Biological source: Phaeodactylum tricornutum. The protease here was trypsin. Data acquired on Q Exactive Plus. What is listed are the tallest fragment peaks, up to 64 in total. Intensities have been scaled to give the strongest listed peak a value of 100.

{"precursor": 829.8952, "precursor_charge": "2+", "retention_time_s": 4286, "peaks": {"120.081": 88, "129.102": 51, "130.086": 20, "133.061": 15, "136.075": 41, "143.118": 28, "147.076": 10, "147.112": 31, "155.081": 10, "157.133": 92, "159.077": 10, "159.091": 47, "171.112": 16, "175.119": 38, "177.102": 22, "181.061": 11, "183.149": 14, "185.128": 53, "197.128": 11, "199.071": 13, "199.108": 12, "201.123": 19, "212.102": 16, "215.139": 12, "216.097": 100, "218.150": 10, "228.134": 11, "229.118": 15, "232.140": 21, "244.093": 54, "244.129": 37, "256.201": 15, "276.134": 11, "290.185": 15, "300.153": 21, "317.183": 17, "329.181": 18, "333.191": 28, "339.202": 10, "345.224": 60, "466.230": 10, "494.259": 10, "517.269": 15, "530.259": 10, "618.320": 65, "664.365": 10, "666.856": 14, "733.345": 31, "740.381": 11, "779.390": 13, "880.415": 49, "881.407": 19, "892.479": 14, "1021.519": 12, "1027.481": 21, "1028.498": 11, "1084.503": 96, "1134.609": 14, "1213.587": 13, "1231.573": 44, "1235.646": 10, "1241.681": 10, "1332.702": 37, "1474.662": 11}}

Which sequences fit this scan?
AIDQFGFFDTGDLGR (0.99)

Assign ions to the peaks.
175.12 [y1+], 232.14 [y2+], 345.22 [y3+], 517.27 [y5+], 618.32 [y6+], 733.35 [y7+], 880.42 [y8+], 1027.48 [y9+], 1084.50 [y10+], 1231.57 [y11+], 1474.66 [y13+], 185.13 [b2+], 300.15 [b3+], 157.13 [a2+], 143.12 [int. LG-CO], 159.08 [int. TG], 171.11 [int. LG], 201.12 [int. ID-CO], 216.10 [int. DQ-CO], 229.12 [int. ID], 244.09 [int. DQ], 276.13 [int. QF], 120.08 [immonium F]